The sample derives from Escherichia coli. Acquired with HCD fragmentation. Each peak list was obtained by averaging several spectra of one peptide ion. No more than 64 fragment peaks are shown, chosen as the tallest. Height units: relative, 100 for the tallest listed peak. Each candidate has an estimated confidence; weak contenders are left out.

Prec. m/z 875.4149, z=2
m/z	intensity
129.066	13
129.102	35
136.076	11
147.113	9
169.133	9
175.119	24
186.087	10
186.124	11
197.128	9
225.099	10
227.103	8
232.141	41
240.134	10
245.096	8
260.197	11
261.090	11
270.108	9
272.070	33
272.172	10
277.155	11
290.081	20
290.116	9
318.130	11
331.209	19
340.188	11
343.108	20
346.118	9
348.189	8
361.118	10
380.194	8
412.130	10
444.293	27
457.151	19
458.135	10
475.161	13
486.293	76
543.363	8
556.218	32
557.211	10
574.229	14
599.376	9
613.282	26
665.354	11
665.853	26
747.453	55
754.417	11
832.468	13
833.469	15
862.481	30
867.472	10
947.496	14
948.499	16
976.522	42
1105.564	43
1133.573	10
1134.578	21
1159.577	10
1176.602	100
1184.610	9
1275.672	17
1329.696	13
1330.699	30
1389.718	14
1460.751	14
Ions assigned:
175.119  y1
232.141  y2
331.209  y3
444.293  y4
543.363  y5
747.453  y7
862.481  y8
976.522  y9
1105.564  y10
1176.602  y11
1275.672  y12
1389.718  y13
1460.751  y14
290.081  b2
361.118  b3
475.161  b4
574.229  b5
1159.577  y11-NH3
272.070  b2-H2O
343.108  b3-H2O
457.151  b4-H2O
458.135  b4-NH3
556.218  b5-H2O
186.087  AN internal
346.118  C(+57.02)AN internal
Top hit: EC(+57.02)ANVAENN(+0.98)GFVLVGR
ID confidence: 0.99
Explained intensity: 53%; Protein: Uncharacterized protein YffR (yffR, P76549); Order not fixed by the main ion series: E1-C2, G10-F11